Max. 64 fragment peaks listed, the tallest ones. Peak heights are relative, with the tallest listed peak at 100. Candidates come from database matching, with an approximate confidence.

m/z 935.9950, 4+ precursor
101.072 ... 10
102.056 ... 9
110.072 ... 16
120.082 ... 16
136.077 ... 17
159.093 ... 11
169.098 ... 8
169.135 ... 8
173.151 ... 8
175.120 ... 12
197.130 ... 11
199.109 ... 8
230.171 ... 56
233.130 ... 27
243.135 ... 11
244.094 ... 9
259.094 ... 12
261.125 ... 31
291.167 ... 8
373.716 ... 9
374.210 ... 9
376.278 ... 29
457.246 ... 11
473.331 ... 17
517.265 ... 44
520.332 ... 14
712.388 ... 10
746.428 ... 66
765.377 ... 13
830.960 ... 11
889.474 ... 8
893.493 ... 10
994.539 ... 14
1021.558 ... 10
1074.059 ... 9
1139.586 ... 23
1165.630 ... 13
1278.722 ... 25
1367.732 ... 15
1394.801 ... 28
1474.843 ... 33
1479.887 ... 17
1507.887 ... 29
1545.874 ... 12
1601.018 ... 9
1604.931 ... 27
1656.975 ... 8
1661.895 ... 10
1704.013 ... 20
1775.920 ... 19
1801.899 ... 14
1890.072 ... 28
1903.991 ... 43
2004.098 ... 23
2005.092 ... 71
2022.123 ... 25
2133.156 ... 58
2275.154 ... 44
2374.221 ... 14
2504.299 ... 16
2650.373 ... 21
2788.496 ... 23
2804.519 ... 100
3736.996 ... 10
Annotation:
| m/z | ion |
|---|---|
| 376.278 | y1 +K(+229.16) |
| 520.332 | y3 +GS |
| 746.428 | y5 +PE |
| 373.716 | y5(2+) |
| 893.493 | y6 +F |
| 994.539 | y7 +T |
| 1367.732 | y10 +PYI |
| 1165.630 | b7 |
| 1278.722 | b8 +L |
| 1474.843 | b10 +PV |
| 1545.874 | b11 +A |
| 830.960 | b12(2+) +D |
| 1775.920 | b13 +D |
| 1903.991 | b14 +Q |
| 2275.154 | b17 +LEE |
| 2374.221 | b18 +V |
| 374.210 | internal PYI |
| 101.072 | Imm-Q |
| 102.056 | Imm-E |
| 120.082 | Imm-F |
| 136.077 | Imm-Y |
| 230.171 | cleaved tag |
Sequences that fit:
- K(+229.16)FRDQFNLPVADDQLEEVPYITFPEGSK(+229.16)	favoured
- K(+229.16)FRDQFNIPVADDQLEEVPYITFPEGSK(+229.16)	outside chance
Precursor neutral mass: 3739.951 Da

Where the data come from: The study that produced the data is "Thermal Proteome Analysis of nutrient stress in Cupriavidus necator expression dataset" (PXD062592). The origin of the sample is Cupriavidus necator H16. Recorded for this sample: strain: H16; material: cells. The digesting enzyme was trypsin. The instrument was Q Exactive. Charge deconvolution was applied to those fragments whose charge was readable.